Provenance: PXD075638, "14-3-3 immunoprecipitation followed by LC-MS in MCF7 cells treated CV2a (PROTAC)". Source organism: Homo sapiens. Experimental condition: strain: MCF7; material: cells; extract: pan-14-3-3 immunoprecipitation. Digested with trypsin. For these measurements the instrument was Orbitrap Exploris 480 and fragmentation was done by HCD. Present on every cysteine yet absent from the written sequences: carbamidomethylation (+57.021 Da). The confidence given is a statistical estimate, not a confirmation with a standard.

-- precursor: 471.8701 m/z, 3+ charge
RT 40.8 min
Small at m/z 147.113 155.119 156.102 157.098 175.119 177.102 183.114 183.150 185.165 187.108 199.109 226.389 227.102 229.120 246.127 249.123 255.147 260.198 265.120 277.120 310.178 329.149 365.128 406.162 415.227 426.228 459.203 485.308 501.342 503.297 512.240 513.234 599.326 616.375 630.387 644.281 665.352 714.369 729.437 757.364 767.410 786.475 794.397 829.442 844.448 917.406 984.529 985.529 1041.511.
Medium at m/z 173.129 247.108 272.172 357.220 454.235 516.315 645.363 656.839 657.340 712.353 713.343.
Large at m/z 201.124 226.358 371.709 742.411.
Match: EYGFCIMDNHK, 0.90
Calculated mass: 1412.5853 Da
Error: +2.2 ppm
Intensity explained: 7%
Bond coverage: 5 of 10
From protein: DNA topoisomerase 1 (TOP1, P11387)
Precursor neutral mass: 1412.588 Da
Fragment annotation:
  147.113 y1
  265.120 a2
  459.203 y7^2
  513.234 y4
  644.281 y5
  757.364 y6
  917.406 y7